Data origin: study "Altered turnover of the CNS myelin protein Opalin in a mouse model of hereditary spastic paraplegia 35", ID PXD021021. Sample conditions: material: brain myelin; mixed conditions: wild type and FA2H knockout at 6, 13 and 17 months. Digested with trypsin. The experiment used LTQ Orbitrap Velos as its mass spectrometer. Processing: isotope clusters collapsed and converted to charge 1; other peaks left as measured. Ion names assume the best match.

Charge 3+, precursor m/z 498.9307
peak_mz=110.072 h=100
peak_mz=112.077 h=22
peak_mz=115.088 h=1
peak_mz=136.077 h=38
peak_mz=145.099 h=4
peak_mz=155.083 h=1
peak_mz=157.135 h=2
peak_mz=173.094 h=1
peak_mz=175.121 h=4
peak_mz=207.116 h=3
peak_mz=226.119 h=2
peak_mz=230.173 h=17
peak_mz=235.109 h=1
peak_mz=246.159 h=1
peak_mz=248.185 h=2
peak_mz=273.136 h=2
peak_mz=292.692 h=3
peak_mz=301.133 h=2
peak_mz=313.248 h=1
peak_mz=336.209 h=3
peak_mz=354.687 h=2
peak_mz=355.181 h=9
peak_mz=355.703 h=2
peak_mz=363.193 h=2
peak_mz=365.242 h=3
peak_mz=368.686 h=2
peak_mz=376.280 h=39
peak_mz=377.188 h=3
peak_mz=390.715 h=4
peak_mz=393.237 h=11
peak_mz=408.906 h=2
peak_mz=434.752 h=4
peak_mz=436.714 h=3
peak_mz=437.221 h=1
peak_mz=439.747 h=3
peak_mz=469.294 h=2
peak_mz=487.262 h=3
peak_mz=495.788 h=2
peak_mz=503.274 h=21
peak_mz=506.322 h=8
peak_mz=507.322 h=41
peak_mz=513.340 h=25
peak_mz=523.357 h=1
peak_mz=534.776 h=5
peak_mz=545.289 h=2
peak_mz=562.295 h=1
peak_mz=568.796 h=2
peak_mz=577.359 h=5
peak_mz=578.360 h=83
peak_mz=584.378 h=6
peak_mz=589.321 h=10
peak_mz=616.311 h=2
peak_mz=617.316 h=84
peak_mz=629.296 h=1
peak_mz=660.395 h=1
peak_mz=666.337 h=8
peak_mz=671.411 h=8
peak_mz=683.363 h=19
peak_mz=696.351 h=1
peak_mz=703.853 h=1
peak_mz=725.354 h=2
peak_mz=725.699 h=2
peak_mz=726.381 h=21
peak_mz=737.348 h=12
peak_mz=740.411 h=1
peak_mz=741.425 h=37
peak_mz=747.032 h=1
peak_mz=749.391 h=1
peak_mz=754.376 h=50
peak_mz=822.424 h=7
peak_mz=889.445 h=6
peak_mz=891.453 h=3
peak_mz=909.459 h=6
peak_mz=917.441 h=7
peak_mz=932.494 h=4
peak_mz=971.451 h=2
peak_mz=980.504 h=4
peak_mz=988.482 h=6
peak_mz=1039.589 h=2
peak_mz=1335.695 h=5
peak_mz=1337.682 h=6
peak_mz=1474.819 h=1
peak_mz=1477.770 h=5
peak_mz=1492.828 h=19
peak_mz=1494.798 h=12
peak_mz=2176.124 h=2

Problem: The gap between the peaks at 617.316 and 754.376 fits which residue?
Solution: Difference 137.060, in line with histidine (H) (residue mass 137.059).

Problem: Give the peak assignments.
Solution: 376.280 -> y1 +K[TMT6plex]; 507.322 -> y2 +M; 578.360 -> y3 +A; 741.425 -> y4 +Y; 439.747 -> y5(2+) +H; 568.796 -> y8(2+) +SGN; 503.274 -> b3 +[TMT6plex]-ESG; 617.316 -> b4 +N; 754.376 -> b5 +H; 917.441 -> b6 +Y; 988.482 -> b7 +A; 737.348 -> b5-NH3; 368.686 -> b5-H2O(2+); 971.451 -> b7-NH3; 589.321 -> a4; 726.381 -> a5; 889.445 -> a6; 1494.798 -> precursor; 207.116 -> int YA-CO; 235.109 -> int YA; 273.136 -> int HY-CO; 301.133 -> int HY; 110.072 -> H immonium; 136.077 -> Y immonium; 230.173 -> cleaved tag

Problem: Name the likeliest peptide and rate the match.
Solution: [TMT6plex]-ESGNHYAMK[TMT6plex]
Estimated probability: 0.99

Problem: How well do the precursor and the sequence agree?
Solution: The m/z should be 498.9307 in theory, so the error is 0.0 ppm.

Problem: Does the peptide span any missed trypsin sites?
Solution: Missed sites: 0.

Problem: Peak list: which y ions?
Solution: y1, y2, y3, y4, y5 and y8.